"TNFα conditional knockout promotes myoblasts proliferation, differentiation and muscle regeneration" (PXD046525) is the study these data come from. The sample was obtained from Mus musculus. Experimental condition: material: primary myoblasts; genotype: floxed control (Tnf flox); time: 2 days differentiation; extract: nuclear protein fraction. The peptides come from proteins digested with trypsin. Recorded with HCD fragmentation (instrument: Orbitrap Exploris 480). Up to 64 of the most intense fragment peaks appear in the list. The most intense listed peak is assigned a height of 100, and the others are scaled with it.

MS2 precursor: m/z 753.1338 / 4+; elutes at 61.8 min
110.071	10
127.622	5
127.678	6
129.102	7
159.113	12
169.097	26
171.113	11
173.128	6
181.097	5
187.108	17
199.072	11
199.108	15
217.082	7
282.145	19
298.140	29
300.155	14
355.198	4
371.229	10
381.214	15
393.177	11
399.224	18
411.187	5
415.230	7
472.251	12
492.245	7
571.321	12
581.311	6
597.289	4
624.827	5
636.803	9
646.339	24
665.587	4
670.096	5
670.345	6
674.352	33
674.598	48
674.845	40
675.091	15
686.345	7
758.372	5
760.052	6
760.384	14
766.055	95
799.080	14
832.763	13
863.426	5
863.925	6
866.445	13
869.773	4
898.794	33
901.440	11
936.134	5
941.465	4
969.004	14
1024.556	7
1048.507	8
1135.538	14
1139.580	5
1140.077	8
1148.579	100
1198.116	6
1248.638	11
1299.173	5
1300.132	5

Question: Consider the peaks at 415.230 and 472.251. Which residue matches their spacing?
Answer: Gap: 57.021 | Match: glycine (G) | Residue mass: 57.021

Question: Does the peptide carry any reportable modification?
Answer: No, none to report.

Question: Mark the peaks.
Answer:
- y4, 415.230
- y5 +G, 472.251
- y6 +V, 571.321
- y7 +D, 686.345
- y9 +SQ, 901.440
- y10 +F, 1048.507
- y11 +S, 1135.538
- y12(2+) +H, 636.803
- y19(2+), 969.004
- y19(3+), 646.339
- y22(2+) +PFD, 1148.579
- y22(3+), 766.055
- y23(2+) +V, 1198.116
- y23(3+), 799.080
- y24(2+) +T, 1248.638
- y24(3+), 832.763
- y25(2+) +T, 1299.173
- y25(3+), 866.445
- y26(3+) +P, 898.794
- y26(4+), 674.352
- b2 +VS, 187.108
- y1-H2O, 129.102
- y22-H2O(2+), 1139.580
- b2-H2O, 169.097
- b3-H2O, 298.140
- b6-H2O, 597.289
- a2, 159.113
- PT-CO internal, 171.113
- PT-H2O internal, 181.097
- SE-H2O internal, 199.072
- PT internal, 199.108
- SE internal, 217.082
- PTT-H2O internal, 282.145
- PTT internal, 300.155
- PTTV internal, 399.224
- imm H, 110.071
- y26(4+) isotope, 674.598
- y26(4+) 2nd isotope, 674.845
- y26(4+) 3rd isotope, 675.091
- y22-H2O(2+) isotope, 1140.077

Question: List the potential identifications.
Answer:
1. VSEPTTVPFDVRPGGVVHSFSQDVGPGNK (99%)